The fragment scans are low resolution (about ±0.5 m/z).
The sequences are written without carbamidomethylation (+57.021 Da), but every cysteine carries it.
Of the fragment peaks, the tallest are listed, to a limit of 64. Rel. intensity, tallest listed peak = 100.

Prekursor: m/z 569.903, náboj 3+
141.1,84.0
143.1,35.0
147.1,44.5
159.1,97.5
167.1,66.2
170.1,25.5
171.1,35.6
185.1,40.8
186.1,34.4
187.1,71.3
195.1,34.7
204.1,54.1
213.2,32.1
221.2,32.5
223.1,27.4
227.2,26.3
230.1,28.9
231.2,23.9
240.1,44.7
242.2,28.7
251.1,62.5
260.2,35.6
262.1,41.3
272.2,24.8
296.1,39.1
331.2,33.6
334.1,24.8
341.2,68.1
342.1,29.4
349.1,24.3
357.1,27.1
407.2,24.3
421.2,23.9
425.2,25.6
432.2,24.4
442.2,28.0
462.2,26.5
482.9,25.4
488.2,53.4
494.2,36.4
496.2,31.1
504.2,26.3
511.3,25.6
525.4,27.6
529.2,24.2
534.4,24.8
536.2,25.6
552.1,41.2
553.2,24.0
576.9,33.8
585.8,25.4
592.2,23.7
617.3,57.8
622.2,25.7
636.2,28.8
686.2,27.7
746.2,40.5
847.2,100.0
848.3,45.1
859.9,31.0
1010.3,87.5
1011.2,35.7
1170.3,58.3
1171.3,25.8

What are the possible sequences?
ADYSTCYTEEFHGK (very high, 99%)

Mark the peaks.
  847.2 y7
  159.1 a2
  187.1 b2
  341.2 y3
  617.3 y5
  204.1 y2
  488.2 y4
  848.3 y7 isotope
  147.1 y1
  746.2 y6
  171.1 y3++
  636.2 y10++
  585.8 y9++

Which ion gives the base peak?
m/z 847.2 corresponds to y7, i.e. the last 7 residues (TEEFHGK), charge 1+.

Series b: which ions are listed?
b2.

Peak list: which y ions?
y1, y2, y3, y4, y5, y6, y7, y9 and y10.